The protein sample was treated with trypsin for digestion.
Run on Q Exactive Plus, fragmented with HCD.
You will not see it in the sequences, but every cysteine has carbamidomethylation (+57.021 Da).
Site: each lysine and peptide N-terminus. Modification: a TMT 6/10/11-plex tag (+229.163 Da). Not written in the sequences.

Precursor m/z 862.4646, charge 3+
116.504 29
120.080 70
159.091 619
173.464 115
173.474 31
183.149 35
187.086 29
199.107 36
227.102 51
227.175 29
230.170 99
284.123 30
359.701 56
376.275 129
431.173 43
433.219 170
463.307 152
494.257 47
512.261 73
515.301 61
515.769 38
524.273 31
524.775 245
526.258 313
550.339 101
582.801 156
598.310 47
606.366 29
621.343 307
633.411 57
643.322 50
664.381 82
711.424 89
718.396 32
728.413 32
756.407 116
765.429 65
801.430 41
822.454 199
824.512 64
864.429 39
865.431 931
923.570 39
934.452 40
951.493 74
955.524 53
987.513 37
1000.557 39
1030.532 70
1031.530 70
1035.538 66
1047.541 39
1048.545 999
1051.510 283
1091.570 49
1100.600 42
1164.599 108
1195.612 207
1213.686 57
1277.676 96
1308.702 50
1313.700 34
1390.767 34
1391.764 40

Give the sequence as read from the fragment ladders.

The precursor m/z of 862.4646 at charge 3+ translates to a neutral mass of 2584.372 Da.

y ions in order from the C-terminus, measured from water plus a proton (19.018):
y1 376.275: +357.257 = K(+229.16)
y2 463.307: +87.032 = S
y3 550.339: +87.032 = S
y4 664.381: +114.042 = N
y5 765.429: +101.048 = T
y6 822.454: +57.025 = G
y7 951.493: +129.039 = E
y8 1048.545: +97.052 = P
y9 1195.612: +147.067 = F
y10 1308.702: +113.090 = L/I
The gap from the last y ion to the whole peptide (MH+) is 1276.68, which corresponds to unidentified residues

b ions: N-terminus first, starting mass one proton (1.007):
b ion 621.343: +620.336 = unidentified residues
b ion 718.396: +97.053 = P
b ion 865.431: +147.035 = M(+15.99)
b ion 1051.510: +186.079 = W
b ion 1164.599: +113.089 = L/I
b ion 1277.676: +113.077 = L/I
b ion 1390.767: +113.091 = L/I

Sequence with mass gaps: <gap 620.336>PM(+15.99)WLLLFPEGTNSSK. L = Leu or Ile.

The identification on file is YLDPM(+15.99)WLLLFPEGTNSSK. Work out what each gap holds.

(+229.16)-YLD accounts for the 620.336 gap (calc. 620.337).
Total: 2584.365 Da calculated, 2584.372 Da from the precursor.

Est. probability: 99%
Matched peaks:
120.08	imm. F
159.09	imm. W
199.11	int PE-CO
227.10	int PE
227.18	int LL
230.17	intact tag
284.12	int PEG
376.28	y1
431.17	int PM(+15.99)W
463.31	y2
515.77	y8-H2O 2+
524.78	y8 2+
550.34	y3
598.31	y9 2+
621.34	b3
664.38	y4
718.40	b4
765.43	y5
801.43	b5-CH4SO
822.45	y6
865.43	b5
951.49	y7
987.51	b6-CH4SO
1030.53	y8-H2O
1031.53	y8-H2O 13C
1048.55	y8
1051.51	b6
1100.60	b7-CH4SO
1164.60	b7
1195.61	y9
1213.69	b8-CH4SO
1277.68	b8
1308.70	y10
1390.77	b9
1391.76	b9 13C